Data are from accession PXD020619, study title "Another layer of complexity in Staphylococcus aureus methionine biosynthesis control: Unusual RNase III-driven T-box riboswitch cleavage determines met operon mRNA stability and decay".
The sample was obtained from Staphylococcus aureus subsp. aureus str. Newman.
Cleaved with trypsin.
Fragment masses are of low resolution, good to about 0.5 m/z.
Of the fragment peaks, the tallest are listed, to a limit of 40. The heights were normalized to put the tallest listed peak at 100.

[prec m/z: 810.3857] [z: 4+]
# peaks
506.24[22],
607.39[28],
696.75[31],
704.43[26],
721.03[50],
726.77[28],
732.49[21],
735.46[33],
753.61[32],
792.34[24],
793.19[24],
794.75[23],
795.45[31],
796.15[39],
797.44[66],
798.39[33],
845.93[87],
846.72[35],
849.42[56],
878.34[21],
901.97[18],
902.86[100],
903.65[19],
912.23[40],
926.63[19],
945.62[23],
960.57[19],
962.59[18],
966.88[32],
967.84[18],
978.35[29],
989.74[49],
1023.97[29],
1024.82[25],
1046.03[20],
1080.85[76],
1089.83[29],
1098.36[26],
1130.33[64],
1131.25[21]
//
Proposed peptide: AGNTTFLC[Carbamidomethyl]GVNDDRVDEILSVINQTC[Carbamidomethyl]GNR - good, 90%
Elemental formula: C132H216N42O49S2
Theoretical neutral mass: 3237.5143 Da
Intensity explained: 22%
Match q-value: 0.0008
Protein: Uncharacterized protein (NWMN_0447, A0A0H3K740)
Explained peaks: 506.24 is y4 | 607.39 is y5 | 735.46 is y6 | 792.34 is y21^3 | 849.42 is y7 | 945.62 is y8-NH3 | 962.59 is y8 | 989.74 is b18^2 | 1046.03 is b19^2 | 1089.83 is b20^2